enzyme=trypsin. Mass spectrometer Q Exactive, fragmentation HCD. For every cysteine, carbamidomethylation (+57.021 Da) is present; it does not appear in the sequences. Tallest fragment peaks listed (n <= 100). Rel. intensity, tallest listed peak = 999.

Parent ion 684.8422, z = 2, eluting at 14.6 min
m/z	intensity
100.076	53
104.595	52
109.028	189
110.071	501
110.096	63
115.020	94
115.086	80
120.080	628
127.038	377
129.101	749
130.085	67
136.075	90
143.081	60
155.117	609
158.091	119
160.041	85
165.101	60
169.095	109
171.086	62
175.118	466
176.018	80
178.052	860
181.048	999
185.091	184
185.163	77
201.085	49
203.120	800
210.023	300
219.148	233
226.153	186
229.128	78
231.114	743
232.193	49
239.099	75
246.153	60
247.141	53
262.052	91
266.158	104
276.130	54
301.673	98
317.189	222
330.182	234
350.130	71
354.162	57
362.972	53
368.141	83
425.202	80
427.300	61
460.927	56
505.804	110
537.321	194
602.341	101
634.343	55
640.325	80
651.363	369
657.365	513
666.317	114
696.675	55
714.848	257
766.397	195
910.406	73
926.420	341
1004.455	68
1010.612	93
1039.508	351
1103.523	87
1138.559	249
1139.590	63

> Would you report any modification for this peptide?
Nope.

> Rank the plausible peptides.
VMVICDNPRHK
Probability correct: 99%

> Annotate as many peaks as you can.
537.321 is y_4; 651.363 is y_5 +N; 766.397 is y_6 +D; 926.420 is y_7 +C; 1039.508 is y_8 +I; 231.114 is b_2 +VM; 330.182 is b_3 +V; 129.101 is y_1-H2O; 130.085 is y_1-NH3; 266.158 is y_2-H2O; 634.343 is y_5-NH3; 203.120 is a_2; 110.071 is imm. H

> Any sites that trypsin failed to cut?
Total missed: 1 (after R9).

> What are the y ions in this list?
y4, y5, y6, y7 and y8.

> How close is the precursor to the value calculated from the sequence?
Compared with the calculated m/z (684.8474), the error amounts to -7.6 ppm.